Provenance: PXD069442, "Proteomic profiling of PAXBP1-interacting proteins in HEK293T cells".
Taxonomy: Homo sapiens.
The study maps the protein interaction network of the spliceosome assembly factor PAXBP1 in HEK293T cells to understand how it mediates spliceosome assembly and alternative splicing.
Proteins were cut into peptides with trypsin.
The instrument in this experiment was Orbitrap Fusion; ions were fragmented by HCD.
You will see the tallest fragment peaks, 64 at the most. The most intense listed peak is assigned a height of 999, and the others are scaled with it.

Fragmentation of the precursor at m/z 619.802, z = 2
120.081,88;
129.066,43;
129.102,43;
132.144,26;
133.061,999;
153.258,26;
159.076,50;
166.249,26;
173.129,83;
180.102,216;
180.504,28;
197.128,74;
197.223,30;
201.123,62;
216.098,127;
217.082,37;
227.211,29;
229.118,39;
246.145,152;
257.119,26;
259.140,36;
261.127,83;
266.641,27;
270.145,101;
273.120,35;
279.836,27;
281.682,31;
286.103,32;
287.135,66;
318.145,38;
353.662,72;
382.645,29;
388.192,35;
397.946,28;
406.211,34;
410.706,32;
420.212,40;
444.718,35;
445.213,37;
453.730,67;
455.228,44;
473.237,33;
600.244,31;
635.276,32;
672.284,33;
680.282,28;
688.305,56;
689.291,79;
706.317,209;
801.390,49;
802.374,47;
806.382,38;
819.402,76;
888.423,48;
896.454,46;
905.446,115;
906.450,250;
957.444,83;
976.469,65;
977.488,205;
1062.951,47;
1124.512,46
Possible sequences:
1. TGGAFSNALSSLN (99%)
Calculated mass: 1237.5939 Da | Share of listed intensity explained: 51% | Cleavages seen: 8 of 12 | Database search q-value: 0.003 | Organism: Homo sapiens | Neutral mass: 1237.589 Da | Order not fixed by the main ion series: T1-G2, F5-N7
Peaks accounted for:
120.081,immonium F
129.066,internal GA
133.061,y1
159.076,b2
173.129,internal LS-CO
201.123,internal LS
216.098,b3
229.118,y2-NH3
246.145,y2
259.140,a4
273.120,internal SNA
287.135,b4
420.212,y4
635.276,b7
688.305,b8-H2O
689.291,b8-NH3
706.317,b8
801.390,b9-H2O
802.374,b9-NH3
819.402,b9
888.423,b10-H2O